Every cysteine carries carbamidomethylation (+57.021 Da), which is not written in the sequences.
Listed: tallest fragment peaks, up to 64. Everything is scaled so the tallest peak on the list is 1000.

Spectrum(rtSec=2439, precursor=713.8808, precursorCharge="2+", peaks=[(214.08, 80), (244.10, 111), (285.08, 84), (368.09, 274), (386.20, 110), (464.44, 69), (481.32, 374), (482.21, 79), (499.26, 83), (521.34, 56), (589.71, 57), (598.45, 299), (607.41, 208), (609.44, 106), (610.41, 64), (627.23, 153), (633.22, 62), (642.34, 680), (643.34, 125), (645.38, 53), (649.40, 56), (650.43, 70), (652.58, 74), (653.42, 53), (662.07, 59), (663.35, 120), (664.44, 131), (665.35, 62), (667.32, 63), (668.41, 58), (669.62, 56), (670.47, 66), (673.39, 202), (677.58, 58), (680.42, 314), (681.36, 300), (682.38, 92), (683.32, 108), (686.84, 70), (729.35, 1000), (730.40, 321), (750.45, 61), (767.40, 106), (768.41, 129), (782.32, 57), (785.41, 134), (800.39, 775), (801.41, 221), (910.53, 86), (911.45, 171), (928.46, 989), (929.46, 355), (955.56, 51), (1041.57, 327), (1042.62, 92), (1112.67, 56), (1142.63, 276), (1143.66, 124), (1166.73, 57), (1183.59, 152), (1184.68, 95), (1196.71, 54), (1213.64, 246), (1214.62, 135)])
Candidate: NVATIQASPETAPK
Match confidence: secure
Mods: none; Monoisotopic mass: 1425.7464 Da; Matched intensity: 81%; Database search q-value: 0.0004; Protein's organism: Mesomycoplasma hyopneumoniae; Cleavage: one end was not made by the enzyme; Order not fixed by the main ion series: N1-V2, P9-T11, P13-K14
Annotation:
m/z 214.08: b2
m/z 244.10: y2
m/z 285.08: b3
m/z 368.09: b4-H2O
m/z 386.20: b4
m/z 481.32: b5-H2O
m/z 499.26: b5
m/z 521.34: y10²⁺
m/z 598.45: y12-H2O²⁺
m/z 607.41: y12²⁺
m/z 609.44: b6-H2O
m/z 627.23: b6
m/z 642.34: y6
m/z 643.34: y6+i
m/z 670.47: a7
m/z 680.42: b7-H2O
m/z 729.35: y7
m/z 730.40: y7+i
m/z 767.40: b8-H2O
m/z 768.41: b8-NH3
m/z 782.32: y8-H2O
m/z 785.41: b8
m/z 800.39: y8
m/z 801.41: y8+i
m/z 910.53: y9-H2O
m/z 911.45: y9-NH3
m/z 928.46: y9
m/z 929.46: y9+i
m/z 1041.57: y10
m/z 1042.62: y10+i
m/z 1112.67: b11
m/z 1142.63: y11
m/z 1143.66: y11+i
m/z 1183.59: b12
m/z 1184.68: b12+i
m/z 1196.71: y12-NH3
m/z 1213.64: y12
m/z 1214.62: y12+i

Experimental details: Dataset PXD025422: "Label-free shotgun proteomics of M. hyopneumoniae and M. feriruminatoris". The study covers Mesomycoplasma hyopneumoniae 232 and Mycoplasma feriruminatoris. Whole-proteome label-free shotgun comparison of a slow-growing mycoplasma (M. hyopneumoniae) and a fast-growing one (M. feriruminatoris) to study proteome features linked to growth rate. Cells of each species were grown in their own medium, lysed with urea or SDS buffer, with two biological replicates per condition and species. Digestion protease: trypsin. Mass spectrometer: LTQ Orbitrap Velos. Fragmentation method: CID. MS2 resolution: low (0.5 m/z tolerance).